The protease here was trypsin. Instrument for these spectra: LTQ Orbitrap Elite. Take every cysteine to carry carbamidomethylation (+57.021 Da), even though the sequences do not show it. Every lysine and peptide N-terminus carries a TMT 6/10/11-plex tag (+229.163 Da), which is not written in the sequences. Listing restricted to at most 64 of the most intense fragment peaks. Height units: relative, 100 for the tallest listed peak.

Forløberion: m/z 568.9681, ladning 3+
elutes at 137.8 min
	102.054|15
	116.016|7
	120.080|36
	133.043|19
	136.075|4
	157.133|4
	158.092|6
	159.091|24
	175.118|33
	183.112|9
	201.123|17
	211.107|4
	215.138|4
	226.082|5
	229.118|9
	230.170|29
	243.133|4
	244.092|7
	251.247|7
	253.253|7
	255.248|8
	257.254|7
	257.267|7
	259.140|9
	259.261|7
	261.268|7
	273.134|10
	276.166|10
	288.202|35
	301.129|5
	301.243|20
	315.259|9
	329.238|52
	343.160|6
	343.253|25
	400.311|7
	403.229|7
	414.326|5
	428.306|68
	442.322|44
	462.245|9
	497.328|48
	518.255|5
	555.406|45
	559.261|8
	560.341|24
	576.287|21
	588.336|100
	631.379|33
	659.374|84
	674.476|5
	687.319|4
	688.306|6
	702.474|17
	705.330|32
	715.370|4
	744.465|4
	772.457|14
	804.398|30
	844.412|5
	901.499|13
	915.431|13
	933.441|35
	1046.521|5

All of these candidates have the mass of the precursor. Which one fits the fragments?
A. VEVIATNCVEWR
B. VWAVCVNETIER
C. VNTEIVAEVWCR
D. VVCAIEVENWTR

Answer: D
The matched b and y ions number 2 for A, 2 for B, 2 for C and 14 for D.

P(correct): 0.99
Assigned peaks: 102.054 is imm E, 133.043 is imm C(cam), 158.092 is y(1)-17, 159.091 is imm W, 175.118 is y(1), 201.123 is internal-EV-28, 211.107 is internal-EV-18, 215.138 is internal-IE-28, 226.082 is internal-EN-18, 229.118 is internal-EV, 230.170 is cleaved tag, 243.133 is internal-IE, 244.092 is internal-EN, 259.140 is y(2)-17, 273.134 is internal-NW-28, 276.166 is y(2), 301.129 is internal-NW, 301.243 is a(1), 329.238 is b(1), 343.160 is internal-VEN, 400.311 is a(2), 428.306 is b(2), 462.245 is y(3), 559.261 is y(4)-17, 560.341 is a(3), 576.287 is y(4), 588.336 is b(3), 631.379 is a(4), 659.374 is b(4), 687.319 is y(5)-18, 688.306 is y(5)-17, 705.330 is y(5), 744.465 is a(5), 772.457 is b(5), 804.398 is y(6), 901.499 is b(6), 915.431 is y(7)-18, 933.441 is y(7), 1046.521 is y(8)